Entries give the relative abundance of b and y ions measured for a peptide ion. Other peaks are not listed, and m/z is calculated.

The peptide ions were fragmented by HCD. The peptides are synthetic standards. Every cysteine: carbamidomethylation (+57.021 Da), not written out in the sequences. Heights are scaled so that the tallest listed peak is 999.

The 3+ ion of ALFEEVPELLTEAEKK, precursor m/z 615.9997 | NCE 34
147.113: 66 "y1"
185.128: 256 "b2"
275.208: 88 "y2"
404.250: 37 "y3"
461.239: 18 "b4"
466.277: 15 "y8++"
475.287: 100 "y4"
579.324: 616 "y10++"
604.330: 82 "y5"
628.858: 72 "y11++"
689.350: 22 "b6"
705.378: 231 "y6"
818.462: 179 "y7"
831.435: 37 "y14++"
931.546: 133 "y8"
1060.589: 71 "y9"
1157.641: 999 "y10"
1256.710: 42 "y11"
1385.752: 32 "y12"

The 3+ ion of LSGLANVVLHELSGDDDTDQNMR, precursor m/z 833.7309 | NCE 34
175.119: 771 "y1"
201.123: 513 "b2"
258.145: 999 "b3"
306.159: 90 "y2"
371.229: 88 "b4"
420.202: 105 "y3"
442.266: 85 "b5"
548.261: 749 "y4"
556.309: 70 "b6"
663.288: 195 "y5"
764.336: 543 "y6"
816.831: 475 "y14++"
873.373: 154 "y15++"
879.362: 448 "y7"
922.908: 103 "y16++"
972.442: 109 "y17++"
994.389: 554 "y8"
1029.463: 168 "y18++"
1064.982: 243 "y19++"
1109.416: 202 "y9"
1133.631: 136 "b11"
1150.035: 315 "y21++"
1166.438: 645 "y10"
1193.551: 230 "y22++"
1253.470: 910 "y11"
1366.554: 640 "y12"
1495.597: 510 "y13"
1632.655: 460 "y14"
1745.740: 203 "y15"

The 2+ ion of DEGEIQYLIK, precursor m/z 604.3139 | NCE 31
147.113: 878 "y1"
245.077: 937 "b2"
260.197: 406 "y2"
302.098: 506 "b3"
373.281: 181 "y3"
389.247: 448 "y6++"
431.141: 492 "b4"
536.344: 395 "y4"
544.225: 35 "b5"
664.403: 242 "y5"
777.487: 535 "y6"
835.347: 6 "b7"
906.529: 138 "y7"
948.431: 44 "b8"
963.551: 999 "y8"
1092.594: 20 "y9"

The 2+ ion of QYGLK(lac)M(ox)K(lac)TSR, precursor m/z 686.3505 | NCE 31
175.119: 371 "y1"
262.151: 542 "y2"
292.129: 336 "b2"
349.151: 201 "b3"
363.199: 479 "y3"
455.737: 520 "y6++"
462.235: 166 "b4"
512.279: 251 "y7++"
540.790: 96 "y8++"
563.315: 663 "y4"
599.295: 1 "b9++"
622.321: 167 "y9++"
662.351: 31 "b5"
710.350: 999 "y5"
809.386: 24 "b6"
910.466: 863 "y6"
1009.502: 11 "b7"
1023.550: 129 "y7"
1080.572: 969 "y8"
1110.550: 2 "b8"
1197.582: 5 "b9"
1243.635: 65 "y9"

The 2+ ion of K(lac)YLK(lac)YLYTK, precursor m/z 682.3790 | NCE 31
147.113: 979 "y1"
248.160: 470 "y2"
344.189: 65 "y5++"
364.187: 508 "b2"
411.224: 476 "y3"
477.271: 703 "b3"
500.789: 42 "y7++"
524.308: 378 "y4"
582.321: 149 "y8++"
687.371: 519 "y5"
840.450: 41 "b5"
887.487: 331 "y6"
953.534: 82 "b6"
1000.571: 999 "y7"
1163.635: 479 "y8"
1217.645: 16 "b8"